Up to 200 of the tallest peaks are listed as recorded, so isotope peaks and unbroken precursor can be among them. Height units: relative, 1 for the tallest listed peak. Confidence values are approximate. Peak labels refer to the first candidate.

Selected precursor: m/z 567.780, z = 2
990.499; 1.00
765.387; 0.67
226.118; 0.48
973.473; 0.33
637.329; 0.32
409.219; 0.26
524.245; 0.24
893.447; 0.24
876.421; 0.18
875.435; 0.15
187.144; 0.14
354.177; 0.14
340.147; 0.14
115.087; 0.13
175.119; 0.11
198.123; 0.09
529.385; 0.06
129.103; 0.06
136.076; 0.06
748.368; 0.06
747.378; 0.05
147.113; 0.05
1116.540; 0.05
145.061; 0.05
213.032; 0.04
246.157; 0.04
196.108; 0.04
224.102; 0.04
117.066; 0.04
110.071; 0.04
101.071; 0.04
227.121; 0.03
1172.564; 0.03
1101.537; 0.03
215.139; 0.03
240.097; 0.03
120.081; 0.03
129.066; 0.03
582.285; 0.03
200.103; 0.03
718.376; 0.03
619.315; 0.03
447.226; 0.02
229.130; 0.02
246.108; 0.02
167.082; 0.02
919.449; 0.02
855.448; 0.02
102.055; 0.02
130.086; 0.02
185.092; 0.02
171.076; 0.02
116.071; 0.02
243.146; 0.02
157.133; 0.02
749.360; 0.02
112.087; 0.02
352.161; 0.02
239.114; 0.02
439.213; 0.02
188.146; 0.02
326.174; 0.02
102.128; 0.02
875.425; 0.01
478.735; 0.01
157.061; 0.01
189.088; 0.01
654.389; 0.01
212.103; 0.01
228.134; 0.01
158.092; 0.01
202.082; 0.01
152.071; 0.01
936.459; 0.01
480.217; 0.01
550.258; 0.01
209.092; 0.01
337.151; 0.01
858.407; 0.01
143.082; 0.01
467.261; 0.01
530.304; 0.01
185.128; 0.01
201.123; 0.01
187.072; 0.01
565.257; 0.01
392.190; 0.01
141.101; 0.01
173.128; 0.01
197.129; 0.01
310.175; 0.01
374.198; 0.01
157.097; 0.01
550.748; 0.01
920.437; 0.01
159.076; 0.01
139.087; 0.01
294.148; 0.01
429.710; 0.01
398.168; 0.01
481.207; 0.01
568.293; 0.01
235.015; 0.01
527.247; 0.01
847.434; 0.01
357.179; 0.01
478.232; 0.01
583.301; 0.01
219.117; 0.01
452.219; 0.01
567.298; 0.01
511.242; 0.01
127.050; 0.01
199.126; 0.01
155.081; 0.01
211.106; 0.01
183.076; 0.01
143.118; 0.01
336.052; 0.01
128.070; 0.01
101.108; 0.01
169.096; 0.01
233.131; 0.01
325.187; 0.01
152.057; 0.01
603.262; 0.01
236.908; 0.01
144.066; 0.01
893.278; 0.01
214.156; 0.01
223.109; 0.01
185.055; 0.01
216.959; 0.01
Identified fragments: 990.499 -> y8+, 765.387 -> y6+, 226.118 -> int PQ, 973.473 -> y8-NH3+, 637.329 -> y5+, 409.219 -> y3+, 524.245 -> y4+, 893.447 -> y7+, 876.421 -> y7-NH3+, 875.435 -> y7-H2O+, 354.177 -> int PQQ, 175.119 -> y1+, 198.123 -> int PQ-CO, 136.076 -> imm. Y, 748.368 -> y6-NH3+, 747.378 -> y6-H2O+, 145.061 -> b2+, 246.157 -> y2+, 224.102 -> b3-H2O+, 117.066 -> a2+, 101.071 -> imm. Q, 227.121 -> int PQ iso1, 582.285 -> int PQQID, 619.315 -> y5-H2O+, 447.226 -> y7++, 229.130 -> y2-NH3+, 167.082 -> int SP-H2O, 185.092 -> int SP, 112.087 -> imm. R-NH3, 352.161 -> b4-H2O+, 158.092 -> y1-NH3+, 480.217 -> b5-H2O+, 467.261 -> int PQQI, 392.190 -> y3-NH3+, 157.097 -> int SP-CO, 481.207 -> b5-NH3+, 357.179 -> int QID, 127.050 -> b2-H2O+, 199.126 -> int PQ-CO iso1
Peptide matches: {"GSPQQIDYAR": 0.99}
Modified residues: none; Calculated monoisotopic mass: 1133.5465 Da; Matched intensity: 73%; Bond coverage: 8 of 9; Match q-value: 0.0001; Protein match: Far upstream element-binding protein 1 isoform X1 (fubp1, A0AB32TXQ2); Position in protein: 429-438; Organism: Danio rerio; Neutral mass: 1133.545 Da; Stretches of unproven order: G1-S2

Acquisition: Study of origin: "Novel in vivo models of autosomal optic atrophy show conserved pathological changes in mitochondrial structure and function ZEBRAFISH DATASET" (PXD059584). The biological material was derived from Danio rerio. Sample details: material: larval heads. Proteins were proteolysed with trypsin. The spectra were recorded on Q Exactive. Fragments with a clear isotope pattern were recalculated as singly charged ions.